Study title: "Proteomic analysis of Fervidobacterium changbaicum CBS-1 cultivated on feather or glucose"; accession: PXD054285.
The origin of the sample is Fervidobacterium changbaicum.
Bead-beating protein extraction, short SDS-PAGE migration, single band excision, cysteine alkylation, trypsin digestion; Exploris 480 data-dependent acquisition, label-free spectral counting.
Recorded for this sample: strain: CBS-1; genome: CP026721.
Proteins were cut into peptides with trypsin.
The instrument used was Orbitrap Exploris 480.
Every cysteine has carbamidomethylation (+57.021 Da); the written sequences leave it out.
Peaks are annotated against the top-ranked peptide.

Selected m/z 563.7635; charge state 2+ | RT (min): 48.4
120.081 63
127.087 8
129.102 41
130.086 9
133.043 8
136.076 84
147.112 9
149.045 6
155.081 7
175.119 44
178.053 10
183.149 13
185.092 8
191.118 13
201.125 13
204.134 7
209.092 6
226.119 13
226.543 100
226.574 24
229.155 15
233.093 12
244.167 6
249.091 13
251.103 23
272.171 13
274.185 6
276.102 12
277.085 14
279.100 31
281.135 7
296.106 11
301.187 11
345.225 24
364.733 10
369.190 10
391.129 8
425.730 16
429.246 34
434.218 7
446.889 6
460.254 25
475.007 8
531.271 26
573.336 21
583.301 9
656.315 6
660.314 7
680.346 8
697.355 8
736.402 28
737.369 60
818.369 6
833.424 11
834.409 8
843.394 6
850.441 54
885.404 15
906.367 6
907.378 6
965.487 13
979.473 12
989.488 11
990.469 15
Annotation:
imm(Y) 136.076
y1 175.119
a2 249.091
y2 274.185
b2 277.085
y3 345.225
b3 391.129
y7^2 425.730
y4 460.254
y5 573.336
y6 736.402
y7-NH3 833.424
y7 850.441
y8 979.473
Proposed sequence: M(ox)ENYLDAVR, 0.99
Precursor mass error: -0.0 ppm
Intensity explained: 31%
Bond coverage: 8 of 8
Protein match: Chemotaxis protein CheA (CBS1_00375, A0ABX5QPM3)
Location: 68-76
Species: Fervidobacterium changbaicum
Measured neutral mass: 1125.512 Da
Stretches of unproven order: none